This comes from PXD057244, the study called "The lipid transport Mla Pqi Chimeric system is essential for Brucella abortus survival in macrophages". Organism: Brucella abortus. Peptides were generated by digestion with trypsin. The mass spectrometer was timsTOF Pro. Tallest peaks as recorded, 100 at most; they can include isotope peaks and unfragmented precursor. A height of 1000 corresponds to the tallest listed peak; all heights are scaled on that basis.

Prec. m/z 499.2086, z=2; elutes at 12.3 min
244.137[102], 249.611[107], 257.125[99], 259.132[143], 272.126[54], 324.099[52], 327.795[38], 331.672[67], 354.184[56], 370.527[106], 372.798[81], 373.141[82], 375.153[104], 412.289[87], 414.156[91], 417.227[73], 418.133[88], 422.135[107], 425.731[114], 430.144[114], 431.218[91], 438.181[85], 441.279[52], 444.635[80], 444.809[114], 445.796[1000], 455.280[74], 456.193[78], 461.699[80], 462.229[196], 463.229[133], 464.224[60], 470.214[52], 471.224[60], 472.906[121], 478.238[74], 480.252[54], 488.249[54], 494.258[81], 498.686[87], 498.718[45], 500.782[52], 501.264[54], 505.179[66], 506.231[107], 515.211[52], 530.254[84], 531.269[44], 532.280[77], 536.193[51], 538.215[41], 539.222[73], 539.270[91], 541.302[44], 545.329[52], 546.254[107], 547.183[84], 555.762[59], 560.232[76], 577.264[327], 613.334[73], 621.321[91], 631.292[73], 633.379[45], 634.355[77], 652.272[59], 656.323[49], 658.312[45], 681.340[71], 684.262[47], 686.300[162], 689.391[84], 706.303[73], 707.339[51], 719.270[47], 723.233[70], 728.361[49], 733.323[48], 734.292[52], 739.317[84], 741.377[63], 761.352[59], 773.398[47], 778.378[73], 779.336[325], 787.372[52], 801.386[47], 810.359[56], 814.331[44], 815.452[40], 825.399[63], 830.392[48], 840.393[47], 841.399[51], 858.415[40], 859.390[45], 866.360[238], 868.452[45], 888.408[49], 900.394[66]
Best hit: MSAMDN(+0.98)ATR 50%
Neutral mass: 996.403 Da
Fragment matches: 462.229 -> y4, 536.193 -> b5, 560.232 -> y5-NH3, 577.264 -> y5, 779.336 -> y7, 866.360 -> y8